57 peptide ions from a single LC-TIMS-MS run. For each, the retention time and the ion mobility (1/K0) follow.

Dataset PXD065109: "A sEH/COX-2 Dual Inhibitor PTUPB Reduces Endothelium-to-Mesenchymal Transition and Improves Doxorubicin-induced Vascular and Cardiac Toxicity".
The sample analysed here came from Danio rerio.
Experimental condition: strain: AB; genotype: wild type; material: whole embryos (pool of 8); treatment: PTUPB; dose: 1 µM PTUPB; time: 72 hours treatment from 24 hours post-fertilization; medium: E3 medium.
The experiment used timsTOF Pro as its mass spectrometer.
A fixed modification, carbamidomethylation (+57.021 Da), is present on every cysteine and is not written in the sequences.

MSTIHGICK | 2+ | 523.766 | 23.8 min | 0.841
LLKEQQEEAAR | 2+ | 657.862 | 20.0 min | 0.946
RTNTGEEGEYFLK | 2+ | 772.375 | 30.2 min | 0.985
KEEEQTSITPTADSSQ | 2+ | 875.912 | 23.3 min | 1.026
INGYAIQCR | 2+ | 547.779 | 26.5 min | 0.839
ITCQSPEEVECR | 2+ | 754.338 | 23.9 min | 0.956
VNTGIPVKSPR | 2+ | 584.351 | 25.8 min | 0.926
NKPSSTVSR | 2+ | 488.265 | 0.8 min | 0.773
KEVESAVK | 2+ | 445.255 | 14.8 min | 0.760
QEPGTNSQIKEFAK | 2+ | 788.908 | 26.4 min | 1.036
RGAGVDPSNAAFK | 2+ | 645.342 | 25.0 min | 0.902
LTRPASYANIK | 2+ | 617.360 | 62.6 min | 0.905
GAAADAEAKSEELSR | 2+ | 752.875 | 23.4 min | 1.002
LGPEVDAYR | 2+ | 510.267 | 29.7 min | 0.815
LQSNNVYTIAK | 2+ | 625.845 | 29.5 min | 0.901
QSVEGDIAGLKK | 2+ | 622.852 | 28.8 min | 0.920
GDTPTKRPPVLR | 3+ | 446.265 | 22.6 min | 0.734
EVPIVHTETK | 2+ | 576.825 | 24.6 min | 0.866
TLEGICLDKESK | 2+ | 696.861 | 30.3 min | 0.974
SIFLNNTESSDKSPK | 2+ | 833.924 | 29.0 min | 1.024
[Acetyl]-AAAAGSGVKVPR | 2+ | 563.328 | 27.6 min | 0.893
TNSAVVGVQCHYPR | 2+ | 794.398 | 26.8 min | 1.049
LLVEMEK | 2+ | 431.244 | 32.0 min | 0.754
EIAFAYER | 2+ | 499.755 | 34.2 min | 0.821
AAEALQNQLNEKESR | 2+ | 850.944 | 25.0 min | 1.060
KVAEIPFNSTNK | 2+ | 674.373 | 29.4 min | 0.929
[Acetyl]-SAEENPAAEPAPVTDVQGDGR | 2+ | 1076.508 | 33.9 min | 1.143
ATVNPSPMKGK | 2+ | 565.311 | 20.4 min | 0.849
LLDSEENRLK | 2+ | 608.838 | 25.7 min | 0.924
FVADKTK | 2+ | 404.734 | 15.8 min | 0.736
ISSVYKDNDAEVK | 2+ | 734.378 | 23.4 min | 0.982
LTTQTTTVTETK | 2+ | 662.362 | 22.8 min | 0.938
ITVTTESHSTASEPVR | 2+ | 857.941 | 24.6 min | 1.054
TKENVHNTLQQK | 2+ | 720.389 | 17.4 min | 0.959
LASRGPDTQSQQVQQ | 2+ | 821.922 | 20.6 min | 0.991
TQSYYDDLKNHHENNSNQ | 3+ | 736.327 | 24.0 min | 0.859
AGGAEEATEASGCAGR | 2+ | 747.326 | 19.7 min | 0.931
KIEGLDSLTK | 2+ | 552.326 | 31.4 min | 0.846
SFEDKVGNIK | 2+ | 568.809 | 26.8 min | 0.857
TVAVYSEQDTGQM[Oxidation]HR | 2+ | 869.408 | 22.9 min | 1.064
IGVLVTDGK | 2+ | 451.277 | 30.8 min | 0.759
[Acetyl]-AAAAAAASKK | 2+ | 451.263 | 20.5 min | 0.777
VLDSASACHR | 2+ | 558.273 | 18.6 min | 0.870
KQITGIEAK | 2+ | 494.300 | 20.8 min | 0.839
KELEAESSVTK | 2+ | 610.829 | 20.4 min | 0.858
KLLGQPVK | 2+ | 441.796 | 23.1 min | 0.776
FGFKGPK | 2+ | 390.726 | 25.4 min | 0.734
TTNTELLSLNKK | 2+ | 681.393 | 30.2 min | 0.964
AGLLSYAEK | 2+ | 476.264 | 34.2 min | 0.777
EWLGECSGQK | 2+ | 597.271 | 27.3 min | 0.869
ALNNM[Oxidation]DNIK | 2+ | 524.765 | 20.7 min | 0.823
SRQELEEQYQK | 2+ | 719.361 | 20.9 min | 0.975
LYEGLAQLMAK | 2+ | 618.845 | 61.0 min | 0.899
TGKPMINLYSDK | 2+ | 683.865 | 31.5 min | 0.931
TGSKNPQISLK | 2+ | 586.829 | 24.0 min | 0.898
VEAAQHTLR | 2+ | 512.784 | 19.0 min | 0.843
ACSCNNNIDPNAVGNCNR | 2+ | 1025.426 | 24.5 min | 1.092